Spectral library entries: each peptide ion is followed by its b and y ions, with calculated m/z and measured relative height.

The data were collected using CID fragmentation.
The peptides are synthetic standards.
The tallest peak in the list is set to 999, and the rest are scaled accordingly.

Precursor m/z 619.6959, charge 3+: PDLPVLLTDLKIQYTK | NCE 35
213.087 ... 176 (b2), 326.171 ... 129 (b3), 326.687 ... 24 (y5++), 390.734 ... 12 (y6++), 411.224 ... 35 (y3), 423.224 ... 35 (b4), 447.276 ... 118 (y7++), 504.790 ... 35 (y8++)
522.292 ... 47 (b5), 539.282 ... 47 (y4), 555.314 ... 82 (y9++), 603.361 ... 24 (b11++), 611.856 ... 12 (y10++), 635.376 ... 59 (b6), 652.366 ... 118 (y5), 659.903 ... 24 (b12++)
668.398 ... 82 (y11++), 717.932 ... 188 (y12++), 723.932 ... 12 (b13++), 748.460 ... 47 (b7), 766.458 ... 999 (y13++), 780.461 ... 71 (y6), 823.000 ... 787 (y14++), 880.514 ... 494 (y15++)
893.545 ... 47 (y7), 964.535 ... 59 (b9), 1008.572 ... 47 (y8), 1109.620 ... 71 (y9), 1222.704 ... 24 (y10)

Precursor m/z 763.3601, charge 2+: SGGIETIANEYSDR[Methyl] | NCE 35
304.162 ... 20 (y2), 315.166 ... 40 (b4), 391.194 ... 120 (y3), 444.209 ... 60 (b5), 545.257 ... 50 (b6), 554.257 ... 210 (y4), 606.281 ... 30 (y10++), 658.341 ... 190 (b7)
662.823 ... 10 (y11++), 683.299 ... 100 (y5), 691.333 ... 20 (y12++), 729.378 ... 130 (b8), 797.342 ... 450 (y6), 843.421 ... 30 (b9), 868.380 ... 999 (y7), 972.463 ... 90 (b10)
981.464 ... 240 (y8), 1082.511 ... 280 (y9), 1135.527 ... 60 (b11), 1211.554 ... 220 (y10), 1222.559 ... 20 (b12), 1337.586 ... 20 (b13)

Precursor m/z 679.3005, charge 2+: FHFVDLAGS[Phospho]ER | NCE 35
285.135 ... 999 (b2), 304.162 ... 120 (y2), 356.655 ... 20 (y6++), 380.195 ... 20 (b6++), 414.168 ... 40 (y7++), 432.203 ... 639 (b3), 471.160 ... 100 (y3), 527.723 ... 20 (b9++)
528.181 ... 200 (y4), 531.271 ... 220 (b4), 537.237 ... 30 (y9++), 592.245 ... 20 (b10++), 599.219 ... 230 (y5), 605.766 ... 120 (y10++), 646.298 ... 410 (b5), 712.303 ... 280 (y6)
759.382 ... 300 (b6), 827.329 ... 260 (y7), 830.420 ... 340 (b7), 887.441 ... 100 (b8), 926.398 ... 310 (y8), 1054.439 ... 30 (b9), 1073.466 ... 789 (y9), 1183.482 ... 30 (b10)

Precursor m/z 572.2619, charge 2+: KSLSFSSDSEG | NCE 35
205.082 ... 37 (y2), 216.134 ... 24 (b2), 292.114 ... 61 (y3), 329.218 ... 85 (b3), 407.141 ... 61 (y4), 416.250 ... 134 (b4), 426.709 ... 37 (b8++), 470.225 ... 195 (b9++)
494.173 ... 134 (y5), 534.746 ... 914 (b10++), 563.319 ... 999 (b5), 581.205 ... 122 (y6), 650.351 ... 244 (b6), 728.273 ... 207 (y7), 737.383 ... 268 (b7), 815.305 ... 158 (y8)
852.410 ... 353 (b8), 928.389 ... 24 (y9), 939.442 ... 402 (b9)

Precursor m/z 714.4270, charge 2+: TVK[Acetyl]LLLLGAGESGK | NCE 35
291.166 ... 80 (y3), 371.229 ... 90 (b3), 420.209 ... 80 (y4), 477.230 ... 200 (y5), 484.313 ... 80 (b4), 548.267 ... 200 (y6), 569.348 ... 20 (b11++), 597.397 ... 120 (b5)
605.289 ... 999 (y7), 614.369 ... 450 (y12++), 718.373 ... 10 (y8), 823.565 ... 509 (b7), 831.457 ... 300 (y9), 880.587 ... 140 (b8), 944.541 ... 220 (y10), 951.624 ... 140 (b9)
1008.645 ... 90 (b10), 1057.625 ... 200 (y11), 1137.688 ... 90 (b11), 1224.720 ... 60 (b12), 1227.731 ... 80 (y12)

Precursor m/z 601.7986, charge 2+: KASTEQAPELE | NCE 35
261.145 ... 170 (y2), 388.219 ... 20 (b4), 390.187 ... 10 (y3), 407.209 ... 10 (b8++), 471.730 ... 60 (b9++), 487.240 ... 929 (y4), 517.262 ... 120 (b5), 528.272 ... 669 (b10++)
558.277 ... 260 (y5), 645.320 ... 200 (b6), 686.336 ... 90 (y6), 716.357 ... 999 (b7), 813.410 ... 40 (b8), 815.378 ... 30 (y7), 916.426 ... 20 (y8), 942.453 ... 460 (b9)
1003.458 ... 20 (y9), 1055.537 ... 350 (b10)

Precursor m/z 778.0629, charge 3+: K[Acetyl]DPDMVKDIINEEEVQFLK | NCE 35
268.166 ... 20 (y4++), 286.140 ... 100 (b2), 407.265 ... 50 (y3), 486.229 ... 20 (b8++), 498.219 ... 10 (b4), 535.324 ... 60 (y4), 542.771 ... 30 (b9++), 568.285 ... 30 (y9++)
599.313 ... 40 (b10++), 624.827 ... 20 (y10++), 629.260 ... 30 (b5), 634.392 ... 50 (y5), 656.334 ... 30 (b11++), 720.856 ... 30 (b12++), 728.328 ... 120 (b6), 763.435 ... 80 (y6)
802.930 ... 30 (y13++), 849.898 ... 40 (b14++), 852.464 ... 40 (y14++), 892.477 ... 120 (y7), 899.432 ... 40 (b15++), 917.985 ... 40 (y15++), 963.462 ... 50 (b16++), 971.450 ... 20 (b8)
975.498 ... 20 (y16++), 1021.520 ... 80 (y8), 1024.024 ... 999 (y17++), 1036.996 ... 40 (b17++), 1081.538 ... 40 (y18++), 1084.534 ... 60 (b9), 1093.538 ... 90 (b18++), 1135.563 ... 140 (y9)
1197.618 ... 50 (b10), 1248.647 ... 30 (y10)

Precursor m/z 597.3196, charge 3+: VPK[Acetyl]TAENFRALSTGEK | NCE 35
367.234 ... 235 (b3), 561.799 ... 176 (y10++), 578.809 ... 59 (b10++), 661.839 ... 235 (y12++), 712.362 ... 823 (y13++), 797.415 ... 999 (y14++), 822.423 ... 176 (b15++), 845.942 ... 411 (y15++)

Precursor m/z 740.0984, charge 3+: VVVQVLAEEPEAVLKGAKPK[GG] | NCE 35
298.213 ... 60 (b3), 358.208 ... 70 (y2), 371.732 ... 10 (y6++), 426.271 ... 150 (b4), 428.274 ... 30 (y7++), 477.808 ... 20 (y8++), 486.303 ... 20 (y3), 513.327 ... 20 (y9++)
525.340 ... 300 (b5), 557.341 ... 10 (y4), 577.848 ... 10 (y10++), 614.362 ... 70 (y5), 626.375 ... 440 (y11++), 638.424 ... 270 (b6), 690.896 ... 380 (y12++), 709.461 ... 210 (b7)
755.417 ... 659 (y13++), 790.936 ... 869 (y14++), 831.477 ... 20 (b16++), 838.503 ... 170 (b8), 847.478 ... 999 (y15++), 855.541 ... 30 (y7), 866.996 ... 10 (b17++), 897.012 ... 460 (y16++)
931.043 ... 10 (b18++), 954.609 ... 20 (y8), 961.041 ... 230 (y17++), 967.546 ... 60 (b9), 979.570 ... 10 (b19++), 1010.576 ... 380 (y18++), 1025.647 ... 110 (y9)

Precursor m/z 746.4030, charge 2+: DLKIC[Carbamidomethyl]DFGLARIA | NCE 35
357.213 ... 60 (b3), 359.240 ... 60 (y3), 430.277 ... 100 (y4), 470.297 ... 240 (b4), 511.758 ... 20 (y9++), 531.768 ... 50 (b9++), 543.361 ... 60 (y5), 567.287 ... 20 (b10++)
568.300 ... 20 (y10++), 600.383 ... 190 (y6), 630.328 ... 170 (b5), 632.348 ... 390 (y11++), 645.337 ... 200 (b11++), 688.890 ... 999 (y12++), 701.879 ... 240 (b12++), 747.451 ... 50 (y7)
862.478 ... 230 (y8), 892.423 ... 80 (b7), 949.445 ... 30 (b8), 1022.509 ... 849 (y9), 1062.529 ... 60 (b9), 1133.566 ... 40 (b10), 1135.593 ... 569 (y10), 1263.688 ... 30 (y11)

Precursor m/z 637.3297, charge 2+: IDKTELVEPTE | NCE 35
249.108 ... 110 (y2), 346.161 ... 160 (y3), 357.213 ... 20 (b3), 458.261 ... 70 (b4), 475.203 ... 430 (y4), 523.274 ... 30 (y9++), 563.803 ... 40 (b10++), 574.272 ... 30 (y5)
580.788 ... 100 (y10++), 587.304 ... 100 (b5), 687.356 ... 100 (y6), 700.388 ... 70 (b6), 799.456 ... 999 (b7), 816.399 ... 10 (y7), 917.446 ... 40 (y8), 928.499 ... 230 (b8)
1045.541 ... 30 (y9), 1126.599 ... 20 (b10)

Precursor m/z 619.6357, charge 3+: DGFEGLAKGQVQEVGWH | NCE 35
249.627 ... 30 (y4++), 314.148 ... 20 (y5++), 320.124 ... 100 (b3), 342.156 ... 30 (y2), 378.177 ... 50 (y6++), 399.178 ... 130 (y3), 409.706 ... 30 (b8++), 427.711 ... 70 (y7++)
438.217 ... 20 (b9++), 449.167 ... 110 (b4), 491.741 ... 40 (y8++), 498.246 ... 160 (y4), 502.246 ... 80 (b10++), 506.188 ... 80 (b5), 520.251 ... 110 (y9++), 551.780 ... 220 (b11++)
584.299 ... 300 (y10++), 627.289 ... 80 (y5), 676.359 ... 170 (y12++), 680.331 ... 170 (b13++), 690.309 ... 110 (b7), 704.870 ... 999 (y13++), 729.865 ... 150 (b14++), 755.347 ... 190 (y6)
758.376 ... 80 (b15++), 769.392 ... 629 (y14++), 818.404 ... 30 (b8), 842.926 ... 90 (y15++), 851.415 ... 270 (b16++), 854.416 ... 80 (y7), 871.436 ... 20 (y16++), 875.426 ... 20 (b9)
982.474 ... 10 (y8), 1003.484 ... 60 (b10), 1039.496 ... 50 (y9), 1102.553 ... 50 (b11)